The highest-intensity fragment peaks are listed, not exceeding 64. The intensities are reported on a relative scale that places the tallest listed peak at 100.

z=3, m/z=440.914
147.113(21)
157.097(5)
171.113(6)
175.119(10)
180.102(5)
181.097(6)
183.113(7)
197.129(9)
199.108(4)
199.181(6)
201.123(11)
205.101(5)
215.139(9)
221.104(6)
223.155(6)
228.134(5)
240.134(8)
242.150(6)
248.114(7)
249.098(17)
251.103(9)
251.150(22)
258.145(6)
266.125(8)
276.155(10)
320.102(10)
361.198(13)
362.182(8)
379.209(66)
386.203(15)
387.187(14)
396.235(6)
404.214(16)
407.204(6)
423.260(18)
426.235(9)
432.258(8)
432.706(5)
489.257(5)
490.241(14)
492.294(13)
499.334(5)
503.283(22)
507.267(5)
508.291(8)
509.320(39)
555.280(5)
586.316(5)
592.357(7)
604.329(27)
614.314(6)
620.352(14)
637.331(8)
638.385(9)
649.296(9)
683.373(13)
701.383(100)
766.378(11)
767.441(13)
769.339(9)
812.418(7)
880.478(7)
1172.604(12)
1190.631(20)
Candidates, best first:
1. IQHLQPTVQEK (prob. 99%)
PTMs: none
Chemical formula: C58H97N17O18
Theoretical neutral mass: 1319.7197 Da
Bonds covered: 9 of 10
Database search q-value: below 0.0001
Protein: 5'-3' exoribonuclease 1 (Xrn1, F8VQ87)
Residues: 1243-1253
Species: Mus musculus
Measured neutral mass: 1319.720 Da
Order taken from the database: I1-Q2
Peak labels:
* 147.113 = y1
* 171.113 = int. PT-CO
* 181.097 = int. PT-H2O
* 183.113 = int. TV-H2O
* 199.108 = int. PT
* 201.123 = int. TV
* 223.155 = int. HL-CO
* 228.134 = int. VQ
* 242.150 = b2
* 251.150 = int. HL
* 258.145 = y2-H2O
* 266.125 = int. QH
* 276.155 = y2
* 361.198 = b3-H2O
* 362.182 = b3-NH3
* 379.209 = b3
* 386.203 = y3-H2O
* 387.187 = y3-NH3
* 404.214 = y3
* 426.235 = int. QPTV
* 492.294 = b4
* 503.283 = y4
* 507.267 = int. QHLQ
* 555.280 = int. PTVQE
* 586.316 = y5-H2O
* 592.357 = a5
* 604.329 = y5
* 620.352 = b5
* 683.373 = y6-H2O
* 701.383 = y6
* 812.418 = y7-NH3

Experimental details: The sample was sourced from Mus musculus. Experimental condition: material: RNA pull-down eluate from differentiated neuronal cell lysate; extract: desthiobiotinylated RNA affinity purification. Proteolysis was carried out with trypsin. Analysis was carried out on Q Exactive HF. Fragment peaks have been charge-reduced to 1+ wherever their charge could be determined.